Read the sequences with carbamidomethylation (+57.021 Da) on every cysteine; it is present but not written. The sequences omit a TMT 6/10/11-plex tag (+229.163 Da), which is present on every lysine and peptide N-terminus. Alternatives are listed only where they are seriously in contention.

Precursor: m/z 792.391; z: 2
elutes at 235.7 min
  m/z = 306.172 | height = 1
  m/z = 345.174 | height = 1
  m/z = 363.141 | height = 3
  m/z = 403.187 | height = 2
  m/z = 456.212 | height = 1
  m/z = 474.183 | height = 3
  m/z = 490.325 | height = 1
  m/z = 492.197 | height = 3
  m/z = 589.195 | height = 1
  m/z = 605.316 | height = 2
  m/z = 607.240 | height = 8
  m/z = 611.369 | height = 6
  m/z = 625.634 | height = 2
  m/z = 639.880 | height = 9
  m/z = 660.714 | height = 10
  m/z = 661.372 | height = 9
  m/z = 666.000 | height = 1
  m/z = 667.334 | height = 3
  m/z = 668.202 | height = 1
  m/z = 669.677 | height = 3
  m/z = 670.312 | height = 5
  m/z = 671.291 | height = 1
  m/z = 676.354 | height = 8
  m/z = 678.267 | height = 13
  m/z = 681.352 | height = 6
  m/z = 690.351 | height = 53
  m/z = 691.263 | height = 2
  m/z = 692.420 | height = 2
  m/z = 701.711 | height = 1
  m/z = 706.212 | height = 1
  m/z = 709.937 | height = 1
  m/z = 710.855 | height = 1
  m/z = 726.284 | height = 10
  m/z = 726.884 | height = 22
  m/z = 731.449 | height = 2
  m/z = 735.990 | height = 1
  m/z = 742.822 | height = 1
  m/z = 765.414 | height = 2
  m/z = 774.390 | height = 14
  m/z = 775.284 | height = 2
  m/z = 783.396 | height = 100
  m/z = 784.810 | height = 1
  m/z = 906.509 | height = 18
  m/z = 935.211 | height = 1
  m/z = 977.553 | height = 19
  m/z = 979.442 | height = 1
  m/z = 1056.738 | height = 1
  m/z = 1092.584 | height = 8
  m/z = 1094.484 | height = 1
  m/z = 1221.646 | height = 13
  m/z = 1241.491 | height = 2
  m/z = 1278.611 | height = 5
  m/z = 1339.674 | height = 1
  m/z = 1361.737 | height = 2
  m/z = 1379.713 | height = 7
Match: LFDSTIADEGTW 99%
PTMs: only the fixed ones
Molecular formula: C69[13C]4H107N14[15N]O24
Calculated mass: 1582.7718 Da
Matched intensity: 50%
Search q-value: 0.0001
From protein: NudC domain-containing protein 2 (Nudcd2, Q5M823)
Residues: 66-77
Taxon: Rattus norvegicus
Neutral mass: 1582.767 Da
Peptide ends: one end was not made by the enzyme
Order taken from the database: S4-I6
Fragment matches: y4-H2O (474.183) | b2 (490.325) | y4 (492.197) | y5 (607.240) | y6 (678.267) | prec-H2O(2+) (783.396) | b6 (906.509) | b7 (977.553) | y9 (979.442) | b8 (1092.584) | y10 (1094.484) | b9 (1221.646) | y11 (1241.491) | b10 (1278.611) | b11 (1379.713)

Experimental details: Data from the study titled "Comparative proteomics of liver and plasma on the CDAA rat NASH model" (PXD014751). Sampled organism(s): Rattus norvegicus. Recorded for this sample: strain: Han Wistar (RjHan:WI); time: 12 weeks on diet; diet: CDAA and CSAA animals mixed in one TMT plex. Protease: trypsin. The measurements used Orbitrap Fusion Lumos as the mass spectrometer and CID for fragmentation.